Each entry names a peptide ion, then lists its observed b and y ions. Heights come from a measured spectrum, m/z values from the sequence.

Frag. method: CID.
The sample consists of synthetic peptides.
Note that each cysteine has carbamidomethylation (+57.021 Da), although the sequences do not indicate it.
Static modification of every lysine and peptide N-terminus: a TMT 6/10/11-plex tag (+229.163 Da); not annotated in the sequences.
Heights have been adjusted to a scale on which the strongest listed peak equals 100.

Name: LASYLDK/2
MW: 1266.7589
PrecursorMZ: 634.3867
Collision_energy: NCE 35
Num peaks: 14
343.254 19 b_1
376.276 100 y_1
384.229 2 y_4^2+
414.291 1 b_2
463.263 2 y_6^2+
491.303 21 y_2
501.323 38 b_3
604.387 36 y_3
664.387 27 b_4
767.450 34 y_4
777.471 17 b_5
854.482 1 y_5
892.498 85 b_6
925.519 1 y_6

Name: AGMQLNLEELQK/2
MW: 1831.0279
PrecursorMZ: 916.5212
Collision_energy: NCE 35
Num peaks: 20
301.207 9 b_1
358.229 13 b_2
376.276 35 y_1
489.269 21 b_3
504.334 27 y_2
617.418 100 y_3
730.412 34 b_5
746.461 46 y_4
844.455 43 b_6
875.504 37 y_5
957.539 28 b_7
988.588 27 y_6
1086.582 45 b_8
1102.631 50 y_7
1215.624 82 b_9
1328.708 28 b_10
1343.773 21 y_9
1456.767 29 b_11
1474.814 15 y_10
1531.835 24 y_11

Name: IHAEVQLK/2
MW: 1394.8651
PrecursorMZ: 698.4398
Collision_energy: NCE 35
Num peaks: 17
340.700 2 b_4^2+
343.254 53 b_1
376.276 40 y_1
454.264 2 b_6^2+
480.313 43 b_2
489.360 32 y_2
527.316 41 y_7^2+
551.350 28 b_3
617.418 41 y_3
680.393 45 b_4
716.487 43 y_4
779.461 28 b_5
845.529 41 y_5
907.520 21 b_6
916.567 54 y_6
1020.604 19 b_7
1053.625 100 y_7

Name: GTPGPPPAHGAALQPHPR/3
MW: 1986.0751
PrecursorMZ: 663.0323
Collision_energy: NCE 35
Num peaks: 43
253.645 2 y_4^2+
272.172 17 y_2
287.192 5 b_1
374.217 2 y_6^2+
388.239 13 b_2
409.231 2 y_3
409.735 2 y_7^2+
445.254 2 y_8^2+
473.764 14 y_9^2+
485.292 8 b_3
506.283 45 y_4
521.288 53 b_9^2+
542.314 66 b_4
549.798 37 b_10^2+
577.812 10 y_11^2+
585.317 38 b_11^2+
620.835 100 b_12^2+
626.339 30 y_12^2+
634.342 43 y_5
639.366 76 b_5
674.865 12 y_13^2+
677.377 15 b_13^2+
723.392 19 y_14^2+
736.419 2 b_6
741.407 31 b_14^2+
747.426 23 y_6
751.902 5 y_15^2+
789.933 1 b_15^2+
800.429 16 y_16^2+
818.463 20 y_7
833.472 3 b_7
850.953 8 y_17^2+
858.463 34 b_16^2+
889.500 12 y_8
904.509 34 b_8
906.989 17 b_17^2+
946.522 51 y_9
1041.568 2 b_9
1083.581 8 y_10
1154.618 5 y_11
1169.626 8 b_11
1251.671 6 y_12
1348.723 2 y_13

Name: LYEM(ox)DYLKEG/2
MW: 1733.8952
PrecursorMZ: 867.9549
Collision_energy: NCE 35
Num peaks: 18
343.254 17 b_1
506.318 11 b_2
562.340 21 y_3
615.300 3 y_8^2+
635.360 27 b_3
675.424 10 y_4
696.831 1 y_9^2+
765.918 45 b_8^2+
782.396 7 b_4
830.439 49 b_9^2+
838.487 100 y_5
897.423 40 b_5
953.514 12 y_6
1060.486 5 b_6
1100.550 9 y_7
1173.570 7 b_7
1229.592 8 y_8
1392.655 13 y_9

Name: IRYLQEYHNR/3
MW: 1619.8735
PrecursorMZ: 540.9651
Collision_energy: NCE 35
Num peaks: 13
175.119 33 y_1
250.181 17 b_2^2+
426.221 33 y_3
452.284 33 b_5^2+
480.238 17 y_7^2+
499.355 17 b_2
516.806 83 b_6^2+
589.284 50 y_4
598.337 50 b_7^2+
639.821 17 y_9^2+
666.867 50 b_8^2+
718.327 33 y_5
723.888 100 b_9^2+

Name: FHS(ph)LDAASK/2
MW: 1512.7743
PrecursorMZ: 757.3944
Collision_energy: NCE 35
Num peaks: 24
360.708 1 y_5^2+
376.276 32 y_1
377.239 28 b_1
397.694 5 b_4^2+
417.250 1 y_6^2+
455.207 2 b_5^2+
463.308 17 y_2
490.726 3 b_6^2+
500.749 2 y_7^2+
514.298 29 b_2
526.244 2 b_7^2+
534.345 13 y_3
569.279 14 y_8^2+
605.382 100 y_4
681.296 6 b_3
720.409 25 y_5
794.380 2 b_4
833.493 43 y_6
909.407 45 b_5
980.444 9 b_6
1000.491 14 y_7
1051.481 10 b_7
1137.550 8 y_8
1138.513 12 b_8

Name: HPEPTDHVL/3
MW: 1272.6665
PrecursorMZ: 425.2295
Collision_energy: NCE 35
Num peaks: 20
132.102 3 y_1
231.170 6 y_2
232.645 2 b_2^2+
297.166 91 b_3^2+
341.182 62 y_6^2+
345.692 4 b_4^2+
367.229 72 b_1
368.229 23 y_3
396.216 6 b_5^2+
405.703 2 y_7^2+
453.730 3 b_6^2+
454.230 55 y_8^2+
483.256 2 y_4
522.259 100 b_7^2+
571.793 8 b_8^2+
584.304 2 y_5
593.324 28 b_3
681.357 52 y_6
906.452 2 b_6
907.452 1 y_8

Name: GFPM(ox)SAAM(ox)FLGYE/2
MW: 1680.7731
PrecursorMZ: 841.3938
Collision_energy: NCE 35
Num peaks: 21
287.192 8 b_1
311.124 14 y_2
368.145 28 y_3
434.260 36 b_2
481.229 28 y_4
531.313 8 b_3
628.298 44 y_5
678.348 47 b_4
765.380 72 b_5
775.333 100 y_6
846.370 11 y_7
907.455 67 b_7
917.407 28 y_8
1004.439 36 y_9
1054.490 86 b_8
1151.475 19 y_10
1201.558 33 b_9
1248.527 17 y_11
1314.642 61 b_10
1371.664 22 b_11
1395.596 6 y_12

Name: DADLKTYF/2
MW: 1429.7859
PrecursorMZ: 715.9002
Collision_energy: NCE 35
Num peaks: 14
345.197 24 b_1
416.234 7 b_2
450.773 2 y_5^2+
501.305 34 b_5^2+
508.287 1 y_6^2+
531.261 100 b_3
551.829 32 b_6^2+
633.361 59 b_7^2+
644.345 8 b_4
787.455 12 y_4
900.539 85 y_5
1001.603 2 b_5
1015.566 10 y_6
1086.603 23 y_7